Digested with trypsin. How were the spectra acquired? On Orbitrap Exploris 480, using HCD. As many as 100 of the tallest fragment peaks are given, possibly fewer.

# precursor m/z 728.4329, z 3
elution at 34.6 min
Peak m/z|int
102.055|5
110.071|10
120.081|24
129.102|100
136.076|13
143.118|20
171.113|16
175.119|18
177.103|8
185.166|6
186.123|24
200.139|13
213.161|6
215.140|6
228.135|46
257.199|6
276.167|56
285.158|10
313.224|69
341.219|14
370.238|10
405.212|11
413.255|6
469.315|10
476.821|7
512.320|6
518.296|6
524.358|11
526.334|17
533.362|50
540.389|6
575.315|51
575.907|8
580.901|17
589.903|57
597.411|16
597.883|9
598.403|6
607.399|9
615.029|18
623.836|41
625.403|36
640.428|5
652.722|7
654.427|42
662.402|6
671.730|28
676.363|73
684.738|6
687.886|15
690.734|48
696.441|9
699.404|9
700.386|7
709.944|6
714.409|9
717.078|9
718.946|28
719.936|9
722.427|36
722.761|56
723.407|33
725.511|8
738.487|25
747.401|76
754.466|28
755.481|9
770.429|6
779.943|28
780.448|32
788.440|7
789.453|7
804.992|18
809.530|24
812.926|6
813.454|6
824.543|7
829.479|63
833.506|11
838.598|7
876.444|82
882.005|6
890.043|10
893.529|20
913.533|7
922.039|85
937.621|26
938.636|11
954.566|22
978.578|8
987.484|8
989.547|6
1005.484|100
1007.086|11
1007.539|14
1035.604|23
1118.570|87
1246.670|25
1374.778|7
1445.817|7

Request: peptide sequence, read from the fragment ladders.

The precursor m/z of 728.4329 at charge 3+ translates to a neutral mass of 2182.277 Da.

y series read C-terminus first; origin at water plus a proton (19.018):
y1 175.119: +156.101 = R
y2 276.167: +101.048 = T
y3 405.212: +129.045 = E
y4 518.296: +113.084 = L/I
y5 575.315: +57.019 = G
y6 676.363: +101.048 = T
y7 747.401: +71.038 = A
y8 876.444: +129.043 = E
y9 1005.484: +129.040 = E
y10 1118.570: +113.086 = L/I
y11 1246.670: +128.100 = K
y12 1374.778: +128.108 = K
y13 1445.817: +71.039 = A
From the final y ion to the full peptide (MH+): 737.47 = a stretch of undetermined residues

b series, read from the N-terminus, starting from a proton (1.007):
b2 171.113: +170.106 = a gap that may be A + V, or G + L/I (this step gives no order)
b3 228.135: +57.022 = G
b4 341.219: +113.084 = L/I
b6 526.334: +185.115 = a gap that may be G + K (this step gives no order)
b7 625.403: +99.069 = V
b8 738.487: +113.084 = L/I
b9 809.530: +71.043 = A
b10 937.621: +128.091 = K

These singly charged ions give only part of the sequence: <170.106>GL<185.115>VLAKKLEEATGLETR. Each L may be isoleucine.

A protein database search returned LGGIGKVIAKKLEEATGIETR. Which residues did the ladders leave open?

Gap 170.106 -> LG (170.106)
Gap 185.115 -> GK (185.116)
Calculated mass 2182.269 Da; observed 2182.277 Da.

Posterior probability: 99%
Fragment annotation: 102.055 (Imm-E); 143.118 (a2); 171.113 (b2); 175.119 (y1); 185.166 (internal VI-CO); 186.123 (internal GK); 200.139 (a3); 213.161 (internal VI); 228.135 (b3); 257.199 (internal KK); 276.167 (y2); 285.158 (internal GGIG); 313.224 (a4); 341.219 (b4); 405.212 (y3); 469.315 (b10^2); 518.296 (y4); 524.358 (b11-H2O^2); 526.334 (b6); 533.362 (b11^2); 575.315 (y5); 580.901 (b12-H2O^2); 589.903 (b12^2); 597.411 (a7); 607.399 (b7-H2O); 623.836 (y11^2); 625.403 (b7); 652.722 (y18^3); 654.427 (b13^2); 671.730 (y19^3); 676.363 (y6); 687.886 (y12^2); 690.734 (y20^3); 709.944 (b14-H2O^2); 718.946 (b14^2); 722.427 (precursor-H2O^3); 722.761 (precursor-NH3^3); 723.407 (y13^2); 738.487 (b8); 747.401 (y7); 754.466 (b15^2); 779.943 (y14^2); 780.448 (y14^2 iso1); 804.992 (b16^2); 809.530 (b9); 829.479 (y15^2); 833.506 (b17^2); 876.444 (y8); 890.043 (b18^2); 893.529 (y16^2); 913.533 (y17-NH3^2); 922.039 (y17^2); 937.621 (b10); 954.566 (b19^2); 978.578 (y18^2); 987.484 (y9-H2O); 1005.484 (y9); 1007.086 (y19^2); 1035.604 (y20^2); 1118.570 (y10); 1246.670 (y11); 1374.778 (y12); 1445.817 (y13)